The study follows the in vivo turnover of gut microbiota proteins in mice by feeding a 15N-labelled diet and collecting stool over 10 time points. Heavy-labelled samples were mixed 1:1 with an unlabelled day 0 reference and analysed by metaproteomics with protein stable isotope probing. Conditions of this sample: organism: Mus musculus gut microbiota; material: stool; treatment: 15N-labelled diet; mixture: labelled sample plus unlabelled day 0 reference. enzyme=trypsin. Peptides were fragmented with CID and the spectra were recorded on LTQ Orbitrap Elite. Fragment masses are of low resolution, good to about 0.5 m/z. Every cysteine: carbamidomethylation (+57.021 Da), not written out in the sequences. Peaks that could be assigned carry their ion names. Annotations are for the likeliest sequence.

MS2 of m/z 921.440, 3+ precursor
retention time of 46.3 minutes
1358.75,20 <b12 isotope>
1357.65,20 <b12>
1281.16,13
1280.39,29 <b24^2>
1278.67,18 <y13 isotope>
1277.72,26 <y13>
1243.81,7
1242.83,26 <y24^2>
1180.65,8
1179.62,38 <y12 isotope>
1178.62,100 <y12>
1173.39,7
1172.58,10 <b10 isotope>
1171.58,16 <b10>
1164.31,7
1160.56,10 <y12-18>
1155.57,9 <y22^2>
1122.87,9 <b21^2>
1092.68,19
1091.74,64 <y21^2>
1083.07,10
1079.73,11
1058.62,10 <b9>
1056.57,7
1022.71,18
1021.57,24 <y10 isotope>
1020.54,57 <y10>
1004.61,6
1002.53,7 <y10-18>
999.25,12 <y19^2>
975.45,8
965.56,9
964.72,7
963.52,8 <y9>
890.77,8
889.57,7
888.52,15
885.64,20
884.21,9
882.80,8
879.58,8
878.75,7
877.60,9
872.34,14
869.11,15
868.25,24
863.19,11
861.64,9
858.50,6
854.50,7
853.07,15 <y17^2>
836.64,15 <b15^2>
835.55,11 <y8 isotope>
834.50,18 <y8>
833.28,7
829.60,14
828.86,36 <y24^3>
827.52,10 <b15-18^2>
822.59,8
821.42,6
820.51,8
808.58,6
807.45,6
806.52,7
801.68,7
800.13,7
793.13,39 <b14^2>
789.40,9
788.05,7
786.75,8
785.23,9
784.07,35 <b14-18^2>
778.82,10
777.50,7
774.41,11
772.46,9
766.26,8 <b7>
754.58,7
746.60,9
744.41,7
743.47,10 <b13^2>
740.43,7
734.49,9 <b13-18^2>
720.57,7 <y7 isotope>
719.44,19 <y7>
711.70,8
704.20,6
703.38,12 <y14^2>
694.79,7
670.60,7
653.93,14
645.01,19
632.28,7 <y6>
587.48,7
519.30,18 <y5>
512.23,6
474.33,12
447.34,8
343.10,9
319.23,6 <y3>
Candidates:
- YDSSQGKYELADKVSAGEDSITVDGK	high, 99%
PTMs: none; Calculated monoisotopic mass: 2761.2930 Da; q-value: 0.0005; Observed mass: 2761.298 Da